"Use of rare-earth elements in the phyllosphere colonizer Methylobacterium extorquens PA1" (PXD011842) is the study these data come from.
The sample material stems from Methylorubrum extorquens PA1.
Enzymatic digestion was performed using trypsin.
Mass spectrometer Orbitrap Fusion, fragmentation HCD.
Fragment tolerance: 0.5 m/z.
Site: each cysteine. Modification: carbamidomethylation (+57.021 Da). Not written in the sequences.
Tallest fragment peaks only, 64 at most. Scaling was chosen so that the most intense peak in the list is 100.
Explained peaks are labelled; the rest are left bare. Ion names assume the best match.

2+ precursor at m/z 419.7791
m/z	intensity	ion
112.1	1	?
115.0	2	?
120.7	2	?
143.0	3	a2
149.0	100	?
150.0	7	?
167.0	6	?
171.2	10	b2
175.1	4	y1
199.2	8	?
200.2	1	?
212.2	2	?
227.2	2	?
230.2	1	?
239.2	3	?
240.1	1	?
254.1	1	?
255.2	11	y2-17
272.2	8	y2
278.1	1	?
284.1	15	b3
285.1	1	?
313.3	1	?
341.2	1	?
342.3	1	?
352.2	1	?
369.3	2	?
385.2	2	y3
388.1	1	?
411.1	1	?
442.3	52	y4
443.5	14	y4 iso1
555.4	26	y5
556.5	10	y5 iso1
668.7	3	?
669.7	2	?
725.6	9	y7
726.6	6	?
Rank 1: LGLIGIPR, probability 0.99
Molecular formula: C39H71N11O9
Theoretical neutral mass: 837.5436 Da
Precursor mass error: +0.0 ppm
Matched intensity: 51%
Bond coverage: 7 of 7
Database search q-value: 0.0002
Measured neutral mass: 837.544 Da